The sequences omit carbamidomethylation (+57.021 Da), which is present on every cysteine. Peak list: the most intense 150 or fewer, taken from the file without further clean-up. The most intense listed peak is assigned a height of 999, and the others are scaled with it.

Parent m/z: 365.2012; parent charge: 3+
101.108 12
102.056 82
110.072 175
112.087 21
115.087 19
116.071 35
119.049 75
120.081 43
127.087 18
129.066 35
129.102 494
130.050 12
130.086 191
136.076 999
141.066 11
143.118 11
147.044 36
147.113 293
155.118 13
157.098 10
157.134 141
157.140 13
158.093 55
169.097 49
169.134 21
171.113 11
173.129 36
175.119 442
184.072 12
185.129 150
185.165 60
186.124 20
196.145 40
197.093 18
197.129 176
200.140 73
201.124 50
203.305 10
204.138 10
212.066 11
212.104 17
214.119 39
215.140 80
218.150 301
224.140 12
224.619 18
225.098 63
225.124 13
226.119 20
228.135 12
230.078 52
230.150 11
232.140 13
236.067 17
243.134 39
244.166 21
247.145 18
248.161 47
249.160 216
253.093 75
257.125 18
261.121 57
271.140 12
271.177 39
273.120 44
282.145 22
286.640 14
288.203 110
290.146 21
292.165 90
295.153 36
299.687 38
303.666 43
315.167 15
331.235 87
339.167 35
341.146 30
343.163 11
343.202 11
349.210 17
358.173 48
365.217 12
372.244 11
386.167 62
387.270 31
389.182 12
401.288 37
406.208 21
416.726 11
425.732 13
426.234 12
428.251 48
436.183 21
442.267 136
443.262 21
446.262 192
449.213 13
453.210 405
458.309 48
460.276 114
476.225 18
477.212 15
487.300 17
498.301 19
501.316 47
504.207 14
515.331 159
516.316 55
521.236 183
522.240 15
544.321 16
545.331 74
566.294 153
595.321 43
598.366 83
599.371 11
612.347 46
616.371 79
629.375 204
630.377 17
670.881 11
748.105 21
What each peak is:
- 101.108: immonium K
- 102.056: immonium E
- 129.102: y1-H2O
- 130.086: y1-NH3
- 136.076: immonium Y
- 147.113: y1
- 200.140: y2-H2O
- 201.124: y2-NH3
- 218.150: y2
- 261.121: b4++
- 292.165: b2
- 331.235: y3
- 343.163: internal-NDI
- 358.173: internal-KND
- 389.182: b3-NH3
- 406.208: b3
- 442.267: y4-H2O
- 460.276: y4
- 504.207: b4-NH3
- 521.236: b4
- 522.240: b4 13C
Candidates, best first:
- YKNDIEIAK (prob. 99%)
Mods: none
Elemental formula: C49H80N12O16
Calculated mass: 1092.5815 Da
Precursor error: +0.2 ppm
Residues the ladder does not order: Y1-K2

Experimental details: Taxon: Macrostomum lignano. Recorded for this sample: strain: DV1; material: tail tissue; extract: deglycosylated. Protease: trypsin. Acquired on Q Exactive with HCD.